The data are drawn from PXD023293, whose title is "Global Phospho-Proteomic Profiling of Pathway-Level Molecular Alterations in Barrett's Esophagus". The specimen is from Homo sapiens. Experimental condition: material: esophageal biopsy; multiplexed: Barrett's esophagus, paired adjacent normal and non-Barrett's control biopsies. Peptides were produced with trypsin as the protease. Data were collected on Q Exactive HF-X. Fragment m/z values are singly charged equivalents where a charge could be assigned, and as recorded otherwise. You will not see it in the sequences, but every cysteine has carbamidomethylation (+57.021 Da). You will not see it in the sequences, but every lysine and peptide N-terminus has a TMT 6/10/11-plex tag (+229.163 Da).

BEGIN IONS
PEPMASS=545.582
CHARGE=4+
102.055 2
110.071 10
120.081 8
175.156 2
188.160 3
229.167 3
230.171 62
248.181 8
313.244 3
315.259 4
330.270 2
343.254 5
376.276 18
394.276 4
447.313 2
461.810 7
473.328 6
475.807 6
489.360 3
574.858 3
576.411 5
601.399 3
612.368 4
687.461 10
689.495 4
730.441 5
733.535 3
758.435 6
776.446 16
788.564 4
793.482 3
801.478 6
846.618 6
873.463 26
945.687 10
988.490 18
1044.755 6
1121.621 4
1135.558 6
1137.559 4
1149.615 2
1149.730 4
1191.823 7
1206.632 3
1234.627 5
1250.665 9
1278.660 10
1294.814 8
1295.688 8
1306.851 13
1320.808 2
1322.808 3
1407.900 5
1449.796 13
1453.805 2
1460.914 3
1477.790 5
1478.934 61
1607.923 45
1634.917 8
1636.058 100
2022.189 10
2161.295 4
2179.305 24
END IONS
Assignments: {"376.276": "y1 +K", "733.535": "y2 +K", "846.618": "y3 +L", "945.687": "y4 +V", "1044.755": "y5 +V", "1191.823": "y6 +F", "1306.851": "y7 +D", "758.435": "b5", "873.463": "b6 +N[Deamidated]", "988.490": "b7 +D", "1135.558": "b8 +F", "1234.627": "b9 +V", "612.368": "b4-17", "730.441": "a5", "1206.632": "a9", "2179.305": "precursor", "102.055": "immonium E", "120.081": "immonium F", "230.171": "intact tag"}
Sequences that fit:
1) RTAAEN[Deamidated]DFVVLKK: 0.99
Modified residues: deamidation on N6 | Chemical formula: C90[13C]12H170N21[15N]3O27 | Theoretical neutral mass: 2178.2981 Da | Explained intensity: 35%